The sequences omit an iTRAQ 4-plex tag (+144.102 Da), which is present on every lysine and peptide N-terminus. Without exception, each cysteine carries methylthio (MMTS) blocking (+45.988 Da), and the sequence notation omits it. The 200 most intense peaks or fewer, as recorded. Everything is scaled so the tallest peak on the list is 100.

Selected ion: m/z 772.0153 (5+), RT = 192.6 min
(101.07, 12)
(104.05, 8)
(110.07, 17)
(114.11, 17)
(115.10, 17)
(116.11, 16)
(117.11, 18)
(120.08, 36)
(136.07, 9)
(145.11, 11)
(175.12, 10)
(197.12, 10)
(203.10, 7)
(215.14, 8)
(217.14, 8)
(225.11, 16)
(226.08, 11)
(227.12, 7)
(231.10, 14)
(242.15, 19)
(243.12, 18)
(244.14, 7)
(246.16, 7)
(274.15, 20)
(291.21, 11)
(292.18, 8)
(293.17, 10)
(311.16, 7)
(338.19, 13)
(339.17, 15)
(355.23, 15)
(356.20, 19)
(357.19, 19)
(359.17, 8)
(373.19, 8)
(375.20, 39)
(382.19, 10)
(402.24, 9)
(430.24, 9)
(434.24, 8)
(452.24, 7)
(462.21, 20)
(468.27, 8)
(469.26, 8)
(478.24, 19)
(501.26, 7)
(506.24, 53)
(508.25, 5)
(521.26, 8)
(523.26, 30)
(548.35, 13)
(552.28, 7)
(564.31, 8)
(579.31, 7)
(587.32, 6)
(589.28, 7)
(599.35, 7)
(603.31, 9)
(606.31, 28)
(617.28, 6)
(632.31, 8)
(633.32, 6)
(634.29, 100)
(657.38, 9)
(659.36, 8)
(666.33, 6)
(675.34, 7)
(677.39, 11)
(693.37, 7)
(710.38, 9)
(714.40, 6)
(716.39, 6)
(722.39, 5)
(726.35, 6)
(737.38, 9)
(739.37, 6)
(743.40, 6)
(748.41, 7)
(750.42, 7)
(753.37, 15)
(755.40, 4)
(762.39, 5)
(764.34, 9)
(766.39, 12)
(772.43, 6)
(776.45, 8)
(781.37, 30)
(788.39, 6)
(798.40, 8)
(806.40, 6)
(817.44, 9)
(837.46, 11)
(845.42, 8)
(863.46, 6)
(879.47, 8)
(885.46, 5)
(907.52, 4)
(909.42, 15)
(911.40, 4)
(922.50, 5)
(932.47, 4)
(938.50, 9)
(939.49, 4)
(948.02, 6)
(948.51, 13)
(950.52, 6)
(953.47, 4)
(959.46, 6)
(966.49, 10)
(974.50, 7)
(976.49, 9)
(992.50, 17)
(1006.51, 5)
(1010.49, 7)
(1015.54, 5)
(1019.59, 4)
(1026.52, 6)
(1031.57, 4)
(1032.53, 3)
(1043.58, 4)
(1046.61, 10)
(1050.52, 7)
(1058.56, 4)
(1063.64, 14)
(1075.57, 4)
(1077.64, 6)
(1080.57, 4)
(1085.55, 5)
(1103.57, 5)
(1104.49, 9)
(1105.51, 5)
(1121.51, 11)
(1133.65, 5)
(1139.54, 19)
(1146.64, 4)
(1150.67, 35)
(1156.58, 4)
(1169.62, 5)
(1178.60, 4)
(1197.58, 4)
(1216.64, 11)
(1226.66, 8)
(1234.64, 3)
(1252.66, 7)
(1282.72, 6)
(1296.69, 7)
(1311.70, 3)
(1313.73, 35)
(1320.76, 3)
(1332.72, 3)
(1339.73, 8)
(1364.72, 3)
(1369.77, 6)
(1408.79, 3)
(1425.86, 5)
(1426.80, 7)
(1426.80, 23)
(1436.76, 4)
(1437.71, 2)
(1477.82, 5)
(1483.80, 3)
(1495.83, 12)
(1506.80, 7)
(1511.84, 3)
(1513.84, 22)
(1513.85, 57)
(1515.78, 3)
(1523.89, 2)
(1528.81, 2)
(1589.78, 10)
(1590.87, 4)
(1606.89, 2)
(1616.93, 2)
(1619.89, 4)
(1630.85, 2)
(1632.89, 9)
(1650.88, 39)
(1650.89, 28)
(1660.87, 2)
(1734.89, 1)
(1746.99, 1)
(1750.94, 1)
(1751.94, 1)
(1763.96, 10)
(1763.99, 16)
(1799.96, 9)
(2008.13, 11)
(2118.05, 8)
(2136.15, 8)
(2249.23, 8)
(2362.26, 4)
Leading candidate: ETMQFQTEINQLLQLMIHSLYSNKEIFLR
Conf.: 99%
Lower-ranked matches: none
Mods: only the fixed ones; Elemental formula: C168[13C]6H279N43[15N]2O49S2; Theoretical neutral mass: 3855.0307 Da; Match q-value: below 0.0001; Observed mass: 3855.040 Da
Peak assignments: 175.12 is y1; 548.35 is y4; 677.39 is y5; 1063.64 is y7; 1150.67 is y8; 1313.73 is y9; 657.38 is y9++; 1426.80 is y10; 1513.85 is y11; 1650.89 is y12; 1763.99 is y13; 948.02 is y14++; 2008.13 is y15; 2136.15 is y16; 2249.23 is y17; 750.42 is y17+++; 274.15 is b1; 375.20 is b2; 506.24 is b3; 634.29 is b4; 781.37 is b5; 909.42 is b6; 1010.49 is b7; 1139.54 is b8; 1103.57 is b25+++; 1046.61 is y7-NH3; 1133.65 is y8-NH3; 1296.69 is y9-NH3; 1408.79 is y10-H2O; 1495.83 is y11-H2O; 748.41 is y11-H2O++; 1632.89 is y12-H2O; 817.44 is y12-NH3++; 1746.99 is y13-NH3; 939.49 is y14-NH3++; 357.19 is b2-H2O; 764.34 is b5-NH3; 1121.51 is b8-H2O; 1589.78 is b12-H2O; 246.16 is a1; 478.24 is a3; 753.37 is a5; 242.15 is QL internal; 355.23 is QLL internal; 373.19 is QLM internal; 382.19 is MIH internal; 402.24 is KE internal; 101.07 is imm(Q); 104.05 is imm(M); 110.07 is imm(H); 120.08 is imm(F); 136.07 is imm(Y); 145.11 is whole tag; 114.11 is reporter; 115.10 is reporter; 116.11 is reporter; 117.11 is reporter

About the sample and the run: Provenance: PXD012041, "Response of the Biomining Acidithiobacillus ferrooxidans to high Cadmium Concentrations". Sample from Acidithiobacillus ferrooxidans ATCC 53993. Conditions of this sample: strain: ATCC 53993; material: cells; itraq mix: control (114), adapted to 100 mM CdSO4 (115), 60 min shock in 75 mM CdSO4 (116). The peptides result from digestion with trypsin. Spectrometer: TripleTOF 5600.